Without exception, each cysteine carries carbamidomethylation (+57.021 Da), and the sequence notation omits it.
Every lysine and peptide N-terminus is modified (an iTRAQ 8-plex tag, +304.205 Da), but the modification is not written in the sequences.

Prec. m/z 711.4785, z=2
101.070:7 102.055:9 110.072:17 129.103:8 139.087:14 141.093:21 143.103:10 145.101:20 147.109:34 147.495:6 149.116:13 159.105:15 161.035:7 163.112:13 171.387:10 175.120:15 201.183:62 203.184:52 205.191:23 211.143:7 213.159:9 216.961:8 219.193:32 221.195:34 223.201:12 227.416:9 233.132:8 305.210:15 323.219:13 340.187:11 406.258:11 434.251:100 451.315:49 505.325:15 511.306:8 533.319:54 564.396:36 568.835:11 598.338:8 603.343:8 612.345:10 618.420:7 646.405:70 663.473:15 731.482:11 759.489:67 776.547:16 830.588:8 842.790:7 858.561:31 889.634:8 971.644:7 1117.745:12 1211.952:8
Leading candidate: EVLLVLK
Reliability: good
Mods: only the fixed ones | Mass error: -3.8 ppm | Explained intensity: 48% | Bond coverage: 6 of 6 | Neutral mass: 1420.942 Da | Residues whose order the peaks leave open: none
Matched peaks:
immonium E 102.055
internal VL 213.159
tag ion 305.210
a1+ 406.258
b1+ 434.251
y1+ 451.315
a2+ 505.325
b2+ 533.319
y2+ 564.396
a3+ 618.420
b3+ 646.405
y3+ 663.473
b4+ 759.489
y4+ 776.547
b5+ 858.561
y5+ 889.634
b6+ 971.644

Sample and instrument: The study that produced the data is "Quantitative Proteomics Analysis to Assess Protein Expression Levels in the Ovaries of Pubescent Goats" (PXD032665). This one is from Capra hircus. Proteins were cut into peptides with trypsin. Instrument for these spectra: Q Exactive HF.